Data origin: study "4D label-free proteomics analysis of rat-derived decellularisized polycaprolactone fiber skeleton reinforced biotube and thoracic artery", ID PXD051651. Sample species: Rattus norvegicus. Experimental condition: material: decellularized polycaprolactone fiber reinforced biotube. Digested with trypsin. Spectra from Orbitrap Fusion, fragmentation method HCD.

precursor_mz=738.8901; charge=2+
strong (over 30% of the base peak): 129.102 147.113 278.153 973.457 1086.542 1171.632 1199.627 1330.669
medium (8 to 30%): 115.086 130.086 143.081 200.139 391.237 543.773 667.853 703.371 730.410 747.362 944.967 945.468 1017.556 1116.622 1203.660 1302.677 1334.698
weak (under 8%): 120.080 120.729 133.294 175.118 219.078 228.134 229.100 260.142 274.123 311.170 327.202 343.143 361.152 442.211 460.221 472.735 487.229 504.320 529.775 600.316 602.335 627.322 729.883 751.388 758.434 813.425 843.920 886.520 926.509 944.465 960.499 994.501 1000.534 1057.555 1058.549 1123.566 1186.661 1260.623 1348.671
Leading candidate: AAMSVMRPELIMK
Match probability: 0.99
PTMs: none; Monoisotopic mass: 1475.7662 Da; Mass error: -0.4 ppm; Share of listed intensity explained: 85%; Bonds covered: 11 of 12; Source protein: V-type proton ATPase 16 kDa proteolipid subunit c (Atp6v0c, P63081); Observed mass: 1475.766 Da; Specificity: one end was not made by the enzyme; Residues whose order the peaks leave open: P8-E9
Peak assignments:
115.086 a2
129.102 y1-H2O
130.086 y1-NH3
143.081 b2
147.113 y1
219.078 int MS
260.142 y2-H2O
274.123 b3
278.153 y2
343.143 b4-H2O
361.152 b4
391.237 y3
442.211 b5-H2O
460.221 b5
487.229 b9++
504.320 y4
543.773 b10++
600.316 b11++
602.335 y10++
667.853 y11++
703.371 y12++
729.883 p-H2O++
730.410 y6
747.362 b7
886.520 y7
945.468 a9
973.457 b9
1000.534 y8-NH3
1017.556 y8
1058.549 a10
1086.542 b10
1116.622 y9
1171.632 a11
1199.627 b11
1203.660 y10
1302.677 a12
1330.669 b12
1334.698 y11